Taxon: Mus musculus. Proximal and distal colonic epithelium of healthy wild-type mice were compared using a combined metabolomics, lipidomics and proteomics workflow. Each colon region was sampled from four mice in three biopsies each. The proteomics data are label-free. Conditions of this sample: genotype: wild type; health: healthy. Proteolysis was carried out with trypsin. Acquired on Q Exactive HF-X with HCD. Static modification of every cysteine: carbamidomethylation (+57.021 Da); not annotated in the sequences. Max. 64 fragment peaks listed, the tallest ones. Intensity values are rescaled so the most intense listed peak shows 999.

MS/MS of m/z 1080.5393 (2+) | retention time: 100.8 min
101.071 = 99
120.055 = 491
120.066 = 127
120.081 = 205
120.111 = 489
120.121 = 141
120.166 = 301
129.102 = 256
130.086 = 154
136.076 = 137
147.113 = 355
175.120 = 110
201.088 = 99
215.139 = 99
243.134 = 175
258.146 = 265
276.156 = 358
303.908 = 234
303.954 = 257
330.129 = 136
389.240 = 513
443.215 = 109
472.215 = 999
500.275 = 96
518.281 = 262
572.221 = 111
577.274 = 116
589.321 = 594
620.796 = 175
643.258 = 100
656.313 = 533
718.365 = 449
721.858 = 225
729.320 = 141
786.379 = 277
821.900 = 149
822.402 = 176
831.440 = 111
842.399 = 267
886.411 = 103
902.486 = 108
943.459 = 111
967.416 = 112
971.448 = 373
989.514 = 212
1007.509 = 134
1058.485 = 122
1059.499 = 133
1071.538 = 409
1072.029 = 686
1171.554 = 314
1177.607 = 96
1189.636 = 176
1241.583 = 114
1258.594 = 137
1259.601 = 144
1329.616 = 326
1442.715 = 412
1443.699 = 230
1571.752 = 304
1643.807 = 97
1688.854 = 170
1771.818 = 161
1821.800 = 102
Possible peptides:
1) RAEDQELESLSAIEAELEK [99%]
Modifications: none
Molecular formula: C90H150N24O37
Calculated monoisotopic mass: 2159.0594 Da
Precursor mass error: +2.2 ppm
Matched intensity: 75%
Cleavages seen: 14 of 18
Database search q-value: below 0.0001
Species: Mus musculus
Neutral mass: 2159.064 Da
Order not shown by the fragments: R1-D4, Q5-E6
Fragment annotation:
| m/z | ion |
|---|---|
| 101.071 | imm(Q) |
| 129.102 | y1-H2O+ |
| 130.086 | y1-NH3+ |
| 147.113 | y1+ |
| 201.088 | internal AE |
| 215.139 | internal EL-CO |
| 243.134 | internal EL |
| 258.146 | y2-H2O+ |
| 276.156 | y2+ |
| 330.129 | internal EAE |
| 389.240 | y3+ |
| 443.215 | internal IEAE |
| 472.215 | b4+ |
| 500.275 | y4-H2O+ |
| 518.281 | y4+ |
| 577.274 | b10-H2O++ |
| 589.321 | y5+ |
| 620.796 | b11-H2O++ |
| 656.313 | b12-H2O++ |
| 718.365 | y6+ |
| 721.858 | b13++ |
| 729.320 | b6+ |
| 786.379 | b14++ |
| 821.900 | b15++ |
| 822.402 | b15++ 13C |
| 831.440 | y7+ |
| 842.399 | b7+ |
| 886.411 | b16++ |
| 902.486 | y8+ |
| 971.448 | b8+ |
| 989.514 | y9+ |
| 1058.485 | b9+ |
| 1071.538 | precursor-H2O++ |
| 1072.029 | precursor-NH3++ |
| 1171.554 | b10+ |
| 1189.636 | y11+ |
| 1241.583 | b11-NH3+ |
| 1258.594 | b11+ |
| 1259.601 | b11+ 13C |
| 1329.616 | b12+ |
| 1442.715 | b13+ |
| 1571.752 | b14+ |
| 1688.854 | y15+ |
| 1771.818 | b16+ |